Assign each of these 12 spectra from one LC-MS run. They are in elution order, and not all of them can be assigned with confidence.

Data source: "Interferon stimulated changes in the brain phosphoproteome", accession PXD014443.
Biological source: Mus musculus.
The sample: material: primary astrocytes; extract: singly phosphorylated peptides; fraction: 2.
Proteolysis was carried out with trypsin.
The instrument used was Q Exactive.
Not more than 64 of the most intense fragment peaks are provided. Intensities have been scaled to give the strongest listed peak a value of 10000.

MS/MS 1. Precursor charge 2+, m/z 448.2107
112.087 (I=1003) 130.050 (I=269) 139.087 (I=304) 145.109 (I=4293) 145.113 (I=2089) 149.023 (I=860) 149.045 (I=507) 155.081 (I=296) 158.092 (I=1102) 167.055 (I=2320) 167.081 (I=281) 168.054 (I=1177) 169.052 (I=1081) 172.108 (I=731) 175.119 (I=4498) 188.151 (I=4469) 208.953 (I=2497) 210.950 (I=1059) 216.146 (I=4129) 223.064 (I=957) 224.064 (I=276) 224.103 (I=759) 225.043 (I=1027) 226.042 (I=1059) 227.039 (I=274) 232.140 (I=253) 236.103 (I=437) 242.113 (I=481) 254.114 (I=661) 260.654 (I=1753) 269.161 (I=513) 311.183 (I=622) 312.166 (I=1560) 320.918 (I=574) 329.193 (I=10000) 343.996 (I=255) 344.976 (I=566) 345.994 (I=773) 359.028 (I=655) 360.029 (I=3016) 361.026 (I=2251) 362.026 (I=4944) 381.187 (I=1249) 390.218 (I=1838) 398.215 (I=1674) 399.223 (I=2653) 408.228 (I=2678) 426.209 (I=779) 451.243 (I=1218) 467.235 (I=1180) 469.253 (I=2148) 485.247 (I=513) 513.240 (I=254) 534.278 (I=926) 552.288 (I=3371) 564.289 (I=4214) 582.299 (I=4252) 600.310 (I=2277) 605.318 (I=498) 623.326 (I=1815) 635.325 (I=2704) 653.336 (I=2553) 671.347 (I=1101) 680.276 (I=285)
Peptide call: [iTRAQ4plex]-APSS[Phospho]PGR, 98%
Modified residues: an iTRAQ 4-plex tag on the N-terminus and phosphorylation on S4
Source protein: Hepatic and glial cell adhesion molecule (Hepacam, Q640R3)
Fragment ions:
- imm R-17, 112.087
- cleaved tag, 145.109
- y1-17, 158.092
- y1, 175.119
- a1, 188.151
- b1, 216.146
- y2, 232.140
- y3-18, 311.183
- y3-17, 312.166
- y3, 329.193
- y4-98, 398.215
- precursor-98^2, 399.223
- b4-98, 469.253
- y5-98, 485.247
- y6-98, 582.299
- b6-98, 623.326
- y6, 680.276

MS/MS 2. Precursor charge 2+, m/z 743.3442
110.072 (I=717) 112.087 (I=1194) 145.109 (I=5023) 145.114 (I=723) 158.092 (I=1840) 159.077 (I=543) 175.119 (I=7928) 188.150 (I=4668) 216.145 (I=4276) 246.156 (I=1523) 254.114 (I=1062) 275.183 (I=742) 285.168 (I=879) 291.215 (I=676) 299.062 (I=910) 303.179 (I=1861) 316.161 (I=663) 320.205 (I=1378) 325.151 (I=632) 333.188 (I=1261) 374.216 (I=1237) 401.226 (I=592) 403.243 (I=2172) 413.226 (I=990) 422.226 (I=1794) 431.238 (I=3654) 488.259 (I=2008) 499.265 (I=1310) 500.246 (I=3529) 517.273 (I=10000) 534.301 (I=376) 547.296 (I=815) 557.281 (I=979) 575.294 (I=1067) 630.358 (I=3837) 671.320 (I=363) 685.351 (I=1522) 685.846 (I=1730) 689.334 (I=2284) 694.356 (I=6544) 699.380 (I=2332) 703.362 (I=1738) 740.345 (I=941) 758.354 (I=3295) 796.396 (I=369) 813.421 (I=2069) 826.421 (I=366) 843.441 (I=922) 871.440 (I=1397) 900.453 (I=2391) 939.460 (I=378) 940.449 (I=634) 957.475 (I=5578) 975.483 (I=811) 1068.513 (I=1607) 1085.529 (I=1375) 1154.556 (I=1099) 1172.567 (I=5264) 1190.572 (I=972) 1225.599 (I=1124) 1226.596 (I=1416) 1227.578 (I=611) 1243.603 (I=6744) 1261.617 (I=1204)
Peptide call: [iTRAQ4plex]-ASQGSNS[Phospho]LPSSAR, 99%
Modified residues: an iTRAQ 4-plex tag on the N-terminus and phosphorylation on S7
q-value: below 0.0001
Source protein: Disks large homolog 5 (Dlg5, E9Q9R9)
Fragment ions:
- imm R-17, 112.087
- cleaved tag, 145.109
- y1-17, 158.092
- SA internal, 159.077
- y1, 175.119
- a1, 188.150
- b1, 216.145
- y2, 246.156
- a2, 275.183
- b2-18, 285.168
- b2, 303.179
- y3-17, 316.161
- y3, 333.188
- a3, 403.243
- b3-18, 413.226
- b3, 431.238
- b4, 488.259
- y5-18, 499.265
- y5-17, 500.246
- y5, 517.273
- a5, 547.296
- b5-18, 557.281
- b5, 575.294
- y6, 630.358
- b6-18, 671.320
- b6, 689.334
- precursor-98^2, 694.356
- y7-98, 699.380
- b7-98, 758.354
- y8-98, 813.421
- b8-98, 871.440
- y9-98, 900.453
- y10-98, 957.475
- y11-98, 1085.529
- y12-98, 1172.567

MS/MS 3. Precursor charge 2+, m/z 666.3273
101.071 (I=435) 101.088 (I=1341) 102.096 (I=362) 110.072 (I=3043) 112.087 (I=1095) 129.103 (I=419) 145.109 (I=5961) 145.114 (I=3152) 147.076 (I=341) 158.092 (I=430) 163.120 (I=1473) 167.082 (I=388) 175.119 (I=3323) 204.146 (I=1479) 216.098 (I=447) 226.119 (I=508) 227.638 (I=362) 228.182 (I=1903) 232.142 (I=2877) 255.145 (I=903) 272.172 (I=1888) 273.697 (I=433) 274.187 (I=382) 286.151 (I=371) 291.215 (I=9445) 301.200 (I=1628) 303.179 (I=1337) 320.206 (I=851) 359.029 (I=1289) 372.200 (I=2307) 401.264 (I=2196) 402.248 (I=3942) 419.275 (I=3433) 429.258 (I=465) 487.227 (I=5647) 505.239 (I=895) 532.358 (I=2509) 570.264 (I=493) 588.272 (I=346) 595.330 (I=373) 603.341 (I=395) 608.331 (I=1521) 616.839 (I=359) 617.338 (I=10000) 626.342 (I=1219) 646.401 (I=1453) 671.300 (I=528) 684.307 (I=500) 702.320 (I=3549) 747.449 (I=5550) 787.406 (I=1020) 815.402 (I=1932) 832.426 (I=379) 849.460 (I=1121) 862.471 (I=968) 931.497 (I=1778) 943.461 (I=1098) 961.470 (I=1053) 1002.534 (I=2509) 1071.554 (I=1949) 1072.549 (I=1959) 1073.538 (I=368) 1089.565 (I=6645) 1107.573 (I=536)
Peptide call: [iTRAQ4plex]-SAS[Phospho]DTNLQK[iTRAQ4plex], 99%
Modified residues: an iTRAQ 4-plex tag on the N-terminus, phosphorylation on S3 and an iTRAQ 4-plex tag on K9
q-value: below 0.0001
Source protein: Bridge-like lipid transfer protein family member 3B (Bltp3b, A2RSJ4)
Fragment ions:
- imm Q, 101.071
- cleaved tag, 145.109
- a1, 204.146
- TN internal, 216.098
- b1, 232.142
- y1-17, 274.187
- y1, 291.215
- b2, 303.179
- b3-98, 372.200
- y2-18, 401.264
- y2-17, 402.248
- y2, 419.275
- b4-98, 487.227
- y3, 532.358
- b5-98, 588.272
- precursor-98^2, 617.338
- y4, 646.401
- b6-98, 702.320
- y5, 747.449
- b7-98, 815.402
- y6, 862.471
- y7-98, 931.497
- b8-98, 943.461
- y8-98, 1002.534

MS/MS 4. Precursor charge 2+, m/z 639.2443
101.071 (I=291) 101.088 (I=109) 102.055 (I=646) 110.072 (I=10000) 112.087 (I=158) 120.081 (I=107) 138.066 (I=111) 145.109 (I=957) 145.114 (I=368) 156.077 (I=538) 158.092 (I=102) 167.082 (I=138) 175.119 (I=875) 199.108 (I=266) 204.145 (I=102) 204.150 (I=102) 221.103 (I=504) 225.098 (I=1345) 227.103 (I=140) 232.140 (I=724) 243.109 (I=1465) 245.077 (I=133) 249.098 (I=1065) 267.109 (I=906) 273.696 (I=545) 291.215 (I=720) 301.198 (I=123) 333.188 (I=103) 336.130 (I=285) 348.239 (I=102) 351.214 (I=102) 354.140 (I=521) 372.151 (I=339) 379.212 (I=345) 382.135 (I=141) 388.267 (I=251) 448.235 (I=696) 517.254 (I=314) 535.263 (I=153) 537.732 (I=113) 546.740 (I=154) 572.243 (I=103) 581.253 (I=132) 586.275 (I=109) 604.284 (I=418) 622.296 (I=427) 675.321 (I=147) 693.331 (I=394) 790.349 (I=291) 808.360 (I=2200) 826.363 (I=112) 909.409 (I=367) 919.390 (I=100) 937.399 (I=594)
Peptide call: [iTRAQ4plex]-SFS[Phospho]SSADEHS, 80%; [iTRAQ4plex]-SFSS[Phospho]SADEHS, 10%; [iTRAQ4plex]-SFSSS[Phospho]ADEHS, 5%
These differ only in where the modification sits.
Source protein: Small glutamine-rich tetratricopeptide repeat-containing protein beta (Sgtb, Q8VD33)
Fragment ions, taking the likeliest candidate:
- imm E, 102.055
- imm H, 110.072
- imm F, 120.081
- cleaved tag, 145.109
- a1, 204.145
- y2-18, 225.098
- b1, 232.140
- y2, 243.109
- DE internal, 245.077
- EH-18 internal, 249.098
- EH internal, 267.109
- a2, 351.214
- y3-18, 354.140
- y3, 372.151
- b2, 379.212
- DEH internal, 382.135
- b3-98, 448.235
- b4-98, 535.263
- b9-98^2, 537.732
- b5-98, 622.296
- b6-98, 693.331
- b7-98, 808.360
- b8-98, 937.399

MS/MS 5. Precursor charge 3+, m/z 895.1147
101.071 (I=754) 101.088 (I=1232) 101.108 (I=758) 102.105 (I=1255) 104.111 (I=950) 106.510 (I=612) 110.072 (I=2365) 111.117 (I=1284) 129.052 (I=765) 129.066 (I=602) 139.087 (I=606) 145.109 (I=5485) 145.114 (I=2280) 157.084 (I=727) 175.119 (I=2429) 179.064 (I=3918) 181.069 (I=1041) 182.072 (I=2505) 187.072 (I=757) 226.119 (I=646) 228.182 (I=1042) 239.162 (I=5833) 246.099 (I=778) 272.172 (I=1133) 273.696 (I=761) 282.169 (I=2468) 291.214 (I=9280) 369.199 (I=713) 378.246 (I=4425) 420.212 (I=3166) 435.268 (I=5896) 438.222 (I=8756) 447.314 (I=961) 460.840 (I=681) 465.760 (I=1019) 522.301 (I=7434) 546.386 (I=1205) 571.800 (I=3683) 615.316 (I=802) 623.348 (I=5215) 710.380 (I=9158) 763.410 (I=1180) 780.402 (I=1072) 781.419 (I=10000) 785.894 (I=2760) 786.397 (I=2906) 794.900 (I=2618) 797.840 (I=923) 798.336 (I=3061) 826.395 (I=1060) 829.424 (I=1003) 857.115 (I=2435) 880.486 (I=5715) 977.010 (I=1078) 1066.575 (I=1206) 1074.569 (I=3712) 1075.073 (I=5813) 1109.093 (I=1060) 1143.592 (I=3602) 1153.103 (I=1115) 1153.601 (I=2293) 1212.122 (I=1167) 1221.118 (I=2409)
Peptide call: [iTRAQ4plex]-HSS[Phospho]PVGRPSVGSASSSVVASTSGSK[iTRAQ4plex], 80%; [iTRAQ4plex]-HSSPVGRPSVGSAS[Phospho]SSVVASTSGSK[iTRAQ4plex], 5%; something else, 15%
These differ only in where the modification sits.
Fragment ions, taking the likeliest candidate:
- imm H, 110.072
- cleaved tag, 145.109
- b1, 282.169
- y1, 291.214
- b2, 369.199
- y2, 378.246
- y3, 435.268
- b3-98, 438.222
- y4, 522.301
- y5, 623.348
- y6, 710.380
- y7-18, 763.410
- y7, 781.419
- y8, 880.486
- y10, 1066.575
- y22^2, 1074.569
- y22^2 iso1, 1075.073
- y23-98^2, 1109.093

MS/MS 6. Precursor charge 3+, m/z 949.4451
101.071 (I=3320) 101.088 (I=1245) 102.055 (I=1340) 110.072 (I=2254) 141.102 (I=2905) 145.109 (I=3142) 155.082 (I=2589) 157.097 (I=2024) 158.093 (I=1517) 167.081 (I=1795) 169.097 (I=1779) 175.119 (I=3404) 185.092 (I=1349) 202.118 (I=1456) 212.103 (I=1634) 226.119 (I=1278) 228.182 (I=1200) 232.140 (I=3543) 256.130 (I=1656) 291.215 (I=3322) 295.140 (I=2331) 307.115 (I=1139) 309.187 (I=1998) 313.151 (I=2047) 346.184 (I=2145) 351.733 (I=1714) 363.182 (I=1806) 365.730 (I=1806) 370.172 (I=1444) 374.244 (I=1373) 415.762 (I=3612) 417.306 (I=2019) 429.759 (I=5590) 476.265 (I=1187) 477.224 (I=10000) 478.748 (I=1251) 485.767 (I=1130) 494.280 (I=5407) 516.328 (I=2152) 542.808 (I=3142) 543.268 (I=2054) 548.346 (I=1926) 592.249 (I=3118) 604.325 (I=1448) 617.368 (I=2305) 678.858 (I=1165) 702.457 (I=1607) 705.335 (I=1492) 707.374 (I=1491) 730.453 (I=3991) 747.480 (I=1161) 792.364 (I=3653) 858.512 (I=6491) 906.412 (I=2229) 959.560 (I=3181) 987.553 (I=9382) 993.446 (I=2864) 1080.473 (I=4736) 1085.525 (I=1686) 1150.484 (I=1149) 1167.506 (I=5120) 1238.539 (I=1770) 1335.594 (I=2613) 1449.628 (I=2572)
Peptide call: [iTRAQ4plex]-K[iTRAQ4plex]MS[Phospho]LQEPSQGGPASSSNSLDMNGR, 99%
Modified residues: an iTRAQ 4-plex tag on the N-terminus, an iTRAQ 4-plex tag on K1 and phosphorylation on S3
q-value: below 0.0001
Source protein: Calcium/calmodulin-dependent protein kinase kinase 2 (Camkk2, Q8C078)
Fragment ions:
- imm Q, 101.071
- imm E, 102.055
- PA-28 internal, 141.102
- cleaved tag, 145.109
- GP internal, 155.082
- PS-28 internal, 157.097
- y1-17, 158.093
- PS-18 internal, 167.081
- PA internal, 169.097
- y1, 175.119
- PS internal, 185.092
- GGP internal, 212.103
- GPA internal, 226.119
- y2, 232.140
- PAS internal, 256.130
- PSQ-18 internal, 295.140
- b3-98^2, 309.187
- PSQ internal, 313.151
- y3, 346.184
- b4-98^2, 365.730
- PSQG internal, 370.172
- b1, 417.306
- b5-98^2, 429.759
- y4, 477.224
- b5^2, 478.748
- b6-98^2, 494.280
- b7-98^2, 542.808
- b6^2, 543.268
- b2, 548.346
- y5, 592.249
- b3-98, 617.368
- b10-98^2, 678.858
- y6, 705.335
- b11-98^2, 707.374
- b4-98, 730.453
- y7, 792.364
- b5-98, 858.512
- y8, 906.412
- b6-98, 987.553
- y9, 993.446
- y10, 1080.473
- b6, 1085.525
- y11-17, 1150.484
- y11, 1167.506
- y12, 1238.539
- y13, 1335.594
- y15, 1449.628

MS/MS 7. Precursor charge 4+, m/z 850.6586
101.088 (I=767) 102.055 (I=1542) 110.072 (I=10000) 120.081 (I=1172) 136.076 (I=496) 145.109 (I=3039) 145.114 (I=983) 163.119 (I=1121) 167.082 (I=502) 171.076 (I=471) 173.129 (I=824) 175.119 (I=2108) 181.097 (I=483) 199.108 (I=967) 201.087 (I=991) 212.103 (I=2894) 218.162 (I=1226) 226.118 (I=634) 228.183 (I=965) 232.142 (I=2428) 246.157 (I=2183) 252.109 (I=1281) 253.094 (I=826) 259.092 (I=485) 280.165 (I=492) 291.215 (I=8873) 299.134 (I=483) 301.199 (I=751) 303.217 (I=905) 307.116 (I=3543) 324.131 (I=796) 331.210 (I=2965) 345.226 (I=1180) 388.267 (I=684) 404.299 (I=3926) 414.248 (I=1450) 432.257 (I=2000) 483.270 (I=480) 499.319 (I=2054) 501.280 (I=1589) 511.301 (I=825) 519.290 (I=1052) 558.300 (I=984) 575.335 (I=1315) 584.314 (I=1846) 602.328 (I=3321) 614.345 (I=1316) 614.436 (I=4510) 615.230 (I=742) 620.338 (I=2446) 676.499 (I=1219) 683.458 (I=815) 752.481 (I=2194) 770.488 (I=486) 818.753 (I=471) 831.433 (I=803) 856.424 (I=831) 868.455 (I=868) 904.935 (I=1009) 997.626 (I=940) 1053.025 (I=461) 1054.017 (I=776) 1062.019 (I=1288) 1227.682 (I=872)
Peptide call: [iTRAQ4plex]-TVSSTPNSTAEEEAHDLTEHHNSS[Phospho]PLLK[iTRAQ4plex], 85%; [iTRAQ4plex]-TVSSTPNSTAEEEAHDLTEHHNS[Phospho]SPLLK[iTRAQ4plex], 5%
These differ only in where the modification sits.
Modified residues: an iTRAQ 4-plex tag on the N-terminus, phosphorylation on S24 and an iTRAQ 4-plex tag on K28
Source protein: Tyrosine-protein phosphatase non-receptor type 12 (Ptpn12, P35831)
Fragment ions, taking the likeliest candidate:
- imm E, 102.055
- imm H, 110.072
- cleaved tag, 145.109
- TP-18 internal, 181.097
- TP internal, 199.108
- AE internal, 201.087
- PN internal, 212.103
- a1, 218.162
- b1, 246.157
- HN internal, 252.109
- HD internal, 253.094
- EE internal, 259.092
- y1, 291.215
- PNS internal, 299.134
- AHD internal, 324.131
- b2, 345.226
- y2, 404.299
- b3-18, 414.248
- b3, 432.257
- b4-18, 501.280
- y8-98^2, 511.301
- b4, 519.290
- b5-18, 602.328
- y4, 614.436
- b5, 620.338
- y5-98, 683.458
- y6-98, 770.488
- b7, 831.433

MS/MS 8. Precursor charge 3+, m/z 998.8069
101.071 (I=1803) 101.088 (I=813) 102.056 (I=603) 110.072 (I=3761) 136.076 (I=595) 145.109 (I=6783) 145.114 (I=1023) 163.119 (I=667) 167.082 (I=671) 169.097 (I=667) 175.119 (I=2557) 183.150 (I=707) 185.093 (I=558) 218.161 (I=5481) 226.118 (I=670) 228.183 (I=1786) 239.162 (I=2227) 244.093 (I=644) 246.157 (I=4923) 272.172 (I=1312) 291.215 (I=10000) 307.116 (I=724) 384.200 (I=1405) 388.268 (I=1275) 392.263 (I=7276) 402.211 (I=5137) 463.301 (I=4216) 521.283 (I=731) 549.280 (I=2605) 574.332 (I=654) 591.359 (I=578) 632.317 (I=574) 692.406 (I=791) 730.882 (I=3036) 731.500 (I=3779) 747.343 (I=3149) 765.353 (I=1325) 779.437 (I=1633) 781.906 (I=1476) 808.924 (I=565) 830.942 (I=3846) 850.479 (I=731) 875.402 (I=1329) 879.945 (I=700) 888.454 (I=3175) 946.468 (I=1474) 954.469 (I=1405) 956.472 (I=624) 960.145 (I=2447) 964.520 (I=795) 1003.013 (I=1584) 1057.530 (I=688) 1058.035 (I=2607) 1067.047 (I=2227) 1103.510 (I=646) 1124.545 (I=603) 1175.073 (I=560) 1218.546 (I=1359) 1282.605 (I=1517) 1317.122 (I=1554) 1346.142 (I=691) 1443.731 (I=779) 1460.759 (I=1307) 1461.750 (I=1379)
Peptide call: [iTRAQ4plex]-TSS[Phospho]FTDQLDDVTPNRENASTQATK[iTRAQ4plex], 55%; [iTRAQ4plex]-TS[Phospho]SFTDQLDDVTPNRENASTQATK[iTRAQ4plex], 20%; [iTRAQ4plex]-TSSFT[Phospho]DQLDDVTPNRENASTQATK[iTRAQ4plex], 15%
These differ only in where the modification sits.
Source protein: Golgin subfamily A member 4 (Golga4, Q91VW5)
Fragment ions, taking the likeliest candidate:
- imm Q, 101.071
- imm E, 102.056
- cleaved tag, 145.109
- a1, 218.161
- DQ internal, 244.093
- b1, 246.157
- y1, 291.215
- y2, 392.263
- b3-98, 402.211
- y3, 463.301
- b4-98, 549.280
- y4-17, 574.332
- y4, 591.359
- y5, 692.406
- y12^2, 730.882
- b6-98, 765.353
- y6, 779.437
- y14^2, 830.942
- y7, 850.479
- y15-17^2, 879.945
- y15^2, 888.454
- y8, 964.520
- y18-18^2, 1057.530
- y18-17^2, 1058.035
- y12-17, 1443.731
- y12, 1460.759
- y12 iso1, 1461.750

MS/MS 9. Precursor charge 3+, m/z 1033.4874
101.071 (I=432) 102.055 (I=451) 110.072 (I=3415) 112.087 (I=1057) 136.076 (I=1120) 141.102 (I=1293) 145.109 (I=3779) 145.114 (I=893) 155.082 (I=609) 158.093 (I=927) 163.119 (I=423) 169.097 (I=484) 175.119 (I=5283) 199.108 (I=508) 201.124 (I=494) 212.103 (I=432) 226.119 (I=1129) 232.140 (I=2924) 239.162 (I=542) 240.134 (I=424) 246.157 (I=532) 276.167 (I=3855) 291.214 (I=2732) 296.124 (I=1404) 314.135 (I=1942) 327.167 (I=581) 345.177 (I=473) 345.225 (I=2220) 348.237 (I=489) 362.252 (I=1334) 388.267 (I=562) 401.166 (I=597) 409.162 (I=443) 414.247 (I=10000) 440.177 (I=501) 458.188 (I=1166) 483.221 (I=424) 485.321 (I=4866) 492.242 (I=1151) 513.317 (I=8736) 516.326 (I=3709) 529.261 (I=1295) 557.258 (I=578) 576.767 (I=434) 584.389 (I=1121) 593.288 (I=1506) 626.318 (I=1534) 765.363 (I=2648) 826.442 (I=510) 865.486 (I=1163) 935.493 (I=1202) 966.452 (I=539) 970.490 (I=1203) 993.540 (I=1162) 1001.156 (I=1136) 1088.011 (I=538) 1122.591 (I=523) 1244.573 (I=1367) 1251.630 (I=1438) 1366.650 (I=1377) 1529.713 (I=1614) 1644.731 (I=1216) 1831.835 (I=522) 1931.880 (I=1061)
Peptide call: [iTRAQ4plex]-SLS[Phospho]VPTDSGVTSVDYDEEQK[iTRAQ4plex]TSETR, 99%
Modified residues: an iTRAQ 4-plex tag on the N-terminus, phosphorylation on S3 and an iTRAQ 4-plex tag on K20
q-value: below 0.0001
Source protein: NHS-like protein 2 (Nhsl2, B1AXH1)
Fragment ions:
- imm Q, 101.071
- imm E, 102.055
- imm R-17, 112.087
- imm Y, 136.076
- cleaved tag, 145.109
- y1-17, 158.093
- y1, 175.119
- PT internal, 199.108
- VT internal, 201.124
- b1, 232.140
- y2, 276.167
- PTD-18 internal, 296.124
- PTD internal, 314.135
- SGVT internal, 345.177
- b2, 345.225
- PTDS internal, 401.166
- b3-98, 414.247
- PTDSG internal, 458.188
- y4, 492.242
- b4-98, 513.317
- PTDSGV internal, 557.258
- y5, 593.288
- y9^2, 626.318
- y11^2, 765.363
- b7-98, 826.442
- y6, 865.486
- y15^2, 966.452
- b9-98, 970.490
- y7, 993.540
- y18^2, 1088.011
- y8, 1122.591
- y21^2, 1244.573
- y9, 1251.630
- y10, 1366.650
- y11, 1529.713
- y12, 1644.731
- y15, 1931.880

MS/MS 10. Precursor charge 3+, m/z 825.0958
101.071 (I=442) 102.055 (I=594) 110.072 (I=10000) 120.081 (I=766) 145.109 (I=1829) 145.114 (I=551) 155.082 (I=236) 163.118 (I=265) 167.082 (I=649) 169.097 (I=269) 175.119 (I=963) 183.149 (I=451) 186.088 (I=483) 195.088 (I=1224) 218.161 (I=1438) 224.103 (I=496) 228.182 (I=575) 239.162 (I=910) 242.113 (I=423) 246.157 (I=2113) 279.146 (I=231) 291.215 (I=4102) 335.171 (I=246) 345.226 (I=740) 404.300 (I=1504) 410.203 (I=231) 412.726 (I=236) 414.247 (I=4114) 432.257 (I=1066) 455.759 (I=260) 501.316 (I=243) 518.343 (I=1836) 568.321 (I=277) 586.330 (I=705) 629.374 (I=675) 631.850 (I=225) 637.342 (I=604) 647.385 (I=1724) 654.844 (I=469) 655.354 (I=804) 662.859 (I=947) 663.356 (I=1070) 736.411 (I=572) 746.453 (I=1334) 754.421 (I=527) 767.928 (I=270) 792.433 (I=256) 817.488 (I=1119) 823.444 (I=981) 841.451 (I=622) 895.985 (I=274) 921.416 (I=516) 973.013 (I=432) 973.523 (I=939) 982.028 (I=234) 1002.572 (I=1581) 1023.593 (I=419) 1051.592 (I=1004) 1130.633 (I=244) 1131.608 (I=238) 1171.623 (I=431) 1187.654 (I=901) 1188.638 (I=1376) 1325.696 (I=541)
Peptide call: [iTRAQ4plex]-TVSPGS[Phospho]VSPIHGQGQAVENLK[iTRAQ4plex], 75%; [iTRAQ4plex]-TVSPGSVS[Phospho]PIHGQGQAVENLK[iTRAQ4plex], 15%; [iTRAQ4plex]-TVS[Phospho]PGSVSPIHGQGQAVENLK[iTRAQ4plex], 5%
These differ only in where the modification sits.
Fragment ions, taking the likeliest candidate:
- imm Q, 101.071
- imm E, 102.055
- imm H, 110.072
- cleaved tag, 145.109
- PG internal, 155.082
- GQ internal, 186.088
- HG internal, 195.088
- a1, 218.161
- SPG-18 internal, 224.103
- SPG internal, 242.113
- b1, 246.157
- y1, 291.215
- b2, 345.226
- y2, 404.300
- b3-18, 414.247
- b3, 432.257
- y3-17, 501.316
- y3, 518.343
- b5-18, 568.321
- b5, 586.330
- y4-18, 629.374
- y4, 647.385
- b6-98, 655.354
- y11^2, 662.859
- y11^2 iso1, 663.356
- y5, 746.453
- b7-98, 754.421
- y13^2, 767.928
- precursor-98^3, 792.433
- y6, 817.488
- b8-98, 841.451
- b8-18, 921.416
- y8, 1002.572
- b10-98, 1051.592
- y9, 1130.633
- y10, 1187.654

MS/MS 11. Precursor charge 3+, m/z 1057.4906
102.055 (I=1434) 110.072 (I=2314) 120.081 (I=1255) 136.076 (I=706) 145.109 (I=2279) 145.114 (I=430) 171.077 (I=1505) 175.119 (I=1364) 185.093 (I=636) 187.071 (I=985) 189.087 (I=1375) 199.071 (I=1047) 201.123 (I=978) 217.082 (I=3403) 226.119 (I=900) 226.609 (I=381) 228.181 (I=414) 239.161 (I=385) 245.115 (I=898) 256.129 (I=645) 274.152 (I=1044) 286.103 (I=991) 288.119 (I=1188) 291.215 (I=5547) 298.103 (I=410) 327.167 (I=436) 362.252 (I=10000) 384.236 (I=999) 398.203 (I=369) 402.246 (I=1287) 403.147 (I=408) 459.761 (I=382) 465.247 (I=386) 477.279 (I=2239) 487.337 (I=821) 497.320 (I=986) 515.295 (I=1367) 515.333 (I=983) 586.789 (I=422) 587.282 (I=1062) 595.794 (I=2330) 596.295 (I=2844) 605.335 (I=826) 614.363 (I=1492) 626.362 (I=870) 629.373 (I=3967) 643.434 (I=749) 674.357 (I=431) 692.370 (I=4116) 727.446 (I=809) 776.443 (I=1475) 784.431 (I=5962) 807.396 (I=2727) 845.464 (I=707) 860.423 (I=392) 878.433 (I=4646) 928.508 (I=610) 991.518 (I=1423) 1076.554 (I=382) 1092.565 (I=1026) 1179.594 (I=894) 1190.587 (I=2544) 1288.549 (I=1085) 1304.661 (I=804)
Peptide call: [iTRAQ4plex]-LGSLNFS[Phospho]TEDLSSEADTSTIADSQDAK[iTRAQ4plex], 75%; [iTRAQ4plex]-LGSLNFST[Phospho]EDLSSEADTSTIADSQDAK[iTRAQ4plex], 25%
These differ only in where the modification sits.
Source protein: Protein phosphatase Slingshot homolog 1 (Ssh1, Q76I79)
Fragment ions, taking the likeliest candidate:
- imm E, 102.055
- imm F, 120.081
- cleaved tag, 145.109
- TS-18 internal, 171.077
- AD internal, 187.071
- TS internal, 189.087
- SE-18 internal, 199.071
- SL internal, 201.123
- SE internal, 217.082
- SEA internal, 288.119
- y1, 291.215
- y2, 362.252
- b3-18, 384.236
- b3, 402.246
- SEAD internal, 403.147
- y3, 477.279
- a4, 487.337
- b4-18, 497.320
- b4, 515.333
- y4, 605.335
- b5, 629.373
- y5-18, 674.357
- y5, 692.370
- b6, 776.443
- y6, 807.396
- b7-98, 845.464
- y7-18, 860.423
- y7, 878.433
- y8, 991.518
- y9, 1092.565
- y10, 1179.594
- b10-98, 1190.587
- b10, 1288.549

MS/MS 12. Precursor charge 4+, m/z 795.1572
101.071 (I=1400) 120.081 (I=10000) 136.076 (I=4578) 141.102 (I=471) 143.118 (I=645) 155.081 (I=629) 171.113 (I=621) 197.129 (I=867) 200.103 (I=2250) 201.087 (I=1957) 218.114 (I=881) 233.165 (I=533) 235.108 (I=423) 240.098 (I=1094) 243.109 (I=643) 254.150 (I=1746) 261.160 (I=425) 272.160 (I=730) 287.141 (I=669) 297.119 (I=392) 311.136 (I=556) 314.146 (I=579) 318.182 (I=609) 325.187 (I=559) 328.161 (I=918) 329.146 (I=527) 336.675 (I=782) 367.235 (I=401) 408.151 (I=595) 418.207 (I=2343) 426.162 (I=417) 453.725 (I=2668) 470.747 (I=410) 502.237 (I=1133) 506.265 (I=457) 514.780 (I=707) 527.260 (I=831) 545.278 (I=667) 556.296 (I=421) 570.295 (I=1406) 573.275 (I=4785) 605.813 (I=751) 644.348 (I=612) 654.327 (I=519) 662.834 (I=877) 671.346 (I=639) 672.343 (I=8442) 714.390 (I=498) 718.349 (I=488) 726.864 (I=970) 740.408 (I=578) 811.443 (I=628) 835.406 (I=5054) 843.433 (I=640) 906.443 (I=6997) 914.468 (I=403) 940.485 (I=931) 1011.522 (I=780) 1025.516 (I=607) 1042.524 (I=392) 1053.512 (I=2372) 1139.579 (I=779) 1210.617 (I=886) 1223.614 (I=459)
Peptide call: [iTRAQ4plex]-ENNAVYAFLGLTAPPGSK[iTRAQ4plex]EAEAQANQQA, 90%
Modified residues: an iTRAQ 4-plex tag on the N-terminus and an iTRAQ 4-plex tag on K18
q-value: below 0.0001
Source protein: Adapter Sh3bgrl (Sh3bgrl, Q9JJU8)
Fragment ions:
- imm Q, 101.071
- imm F, 120.081
- imm Y, 136.076
- AV-28 internal, 143.118
- PG internal, 155.081
- AV internal, 171.113
- y2-18, 200.103
- y2-17, 201.087
- y2, 218.114
- FL-28 internal, 233.165
- YA internal, 235.108
- NQ internal, 243.109
- GLT-18 internal, 254.150
- FL internal, 261.160
- GLT internal, 272.160
- QAN internal, 314.146
- FLG internal, 318.182
- y3-18, 328.161
- y3-17, 329.146
- b3, 502.237
- a4, 545.278
- b4, 573.275
- a5, 644.348
- b5-18, 654.327
- b5, 672.343
- PGSK[iTRAQ4plex]EA internal, 714.390
- PPGSK[iTRAQ4plex]E internal, 740.408
- b6, 835.406
- b7, 906.443
- a8, 1025.516
- b8, 1053.512
- b10, 1223.614